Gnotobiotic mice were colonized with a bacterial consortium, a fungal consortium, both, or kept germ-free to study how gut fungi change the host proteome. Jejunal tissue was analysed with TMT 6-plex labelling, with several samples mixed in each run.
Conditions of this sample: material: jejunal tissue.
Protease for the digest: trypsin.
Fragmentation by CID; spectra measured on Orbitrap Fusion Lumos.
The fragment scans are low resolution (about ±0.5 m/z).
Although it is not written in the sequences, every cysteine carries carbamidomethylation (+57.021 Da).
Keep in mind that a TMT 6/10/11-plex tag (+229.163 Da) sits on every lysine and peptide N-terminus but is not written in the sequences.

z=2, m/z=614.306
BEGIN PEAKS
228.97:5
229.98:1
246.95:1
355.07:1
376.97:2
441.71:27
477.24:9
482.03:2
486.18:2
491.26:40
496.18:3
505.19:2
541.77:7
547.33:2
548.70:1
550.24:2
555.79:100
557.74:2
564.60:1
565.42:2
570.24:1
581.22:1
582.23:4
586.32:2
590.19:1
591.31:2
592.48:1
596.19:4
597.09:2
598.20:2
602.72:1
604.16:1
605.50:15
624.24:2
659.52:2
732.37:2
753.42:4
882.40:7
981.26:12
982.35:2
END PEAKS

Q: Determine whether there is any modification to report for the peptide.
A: None to report.

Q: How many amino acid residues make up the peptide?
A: 8 residues long.

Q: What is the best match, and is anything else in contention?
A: EHQEEVEV (prob. 99%)

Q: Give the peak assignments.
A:
m/z 496.18: b2+
m/z 624.24: b3+
m/z 753.42: b4+
m/z 882.40: b5+
m/z 441.71: b5++
m/z 981.26: b6+
m/z 491.26: b6++
m/z 555.79: b7++
m/z 228.97: y2-H2O+
m/z 596.19: a3+
m/z 605.50: p-H2O++
m/z 982.35: b6+ M+1

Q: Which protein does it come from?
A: Keratin, type I cytoskeletal 20 (Krt20, Q9D312), residues 214 to 221.

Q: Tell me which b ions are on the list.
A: b2, b3, b4, b5, b6 and b7.

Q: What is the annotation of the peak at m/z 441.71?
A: The ion b5++ gives the peak at m/z 441.71; it corresponds to the first 5 residues (EHQEE), charge 2+.

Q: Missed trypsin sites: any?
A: No, none.